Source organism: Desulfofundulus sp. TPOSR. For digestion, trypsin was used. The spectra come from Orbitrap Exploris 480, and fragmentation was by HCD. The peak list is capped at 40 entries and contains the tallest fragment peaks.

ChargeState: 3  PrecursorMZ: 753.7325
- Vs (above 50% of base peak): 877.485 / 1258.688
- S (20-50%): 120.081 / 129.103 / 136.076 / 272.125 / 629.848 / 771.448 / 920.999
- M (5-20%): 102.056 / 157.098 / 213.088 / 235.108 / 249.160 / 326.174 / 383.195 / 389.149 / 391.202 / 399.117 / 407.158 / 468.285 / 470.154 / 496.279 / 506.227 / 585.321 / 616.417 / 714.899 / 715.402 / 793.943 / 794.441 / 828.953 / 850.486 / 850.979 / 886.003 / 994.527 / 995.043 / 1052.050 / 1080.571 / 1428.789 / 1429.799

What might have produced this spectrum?
VGDFSPDLGLPAEMVDRLTVK
Reliability: 0.99

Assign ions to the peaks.
imm. E 102.056; imm. F 120.081; a2 129.103; b2 157.098; PD internal 213.088; FS internal 235.108; b3 272.125; PDL internal 326.174; PDLG internal 383.195; GDFS internal 407.158; PDLGL internal 496.279; b5 506.227; y5 616.417; y11 2+ 629.848; y13 2+ 714.899; y13 2+ isotope 715.402; y14 2+ 771.448; y15 2+ 828.953; y16 2+ 877.485; y17 2+ 920.999; y18 2+ 994.527; y19 2+ 1052.050; y20 2+ 1080.571; y11 1258.688; y13 1428.789; y13 isotope 1429.799

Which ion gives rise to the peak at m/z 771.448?
m/z 771.448: y14 2+, the last 14 residues (LGLPAEMVDRLTVK), charge 2+.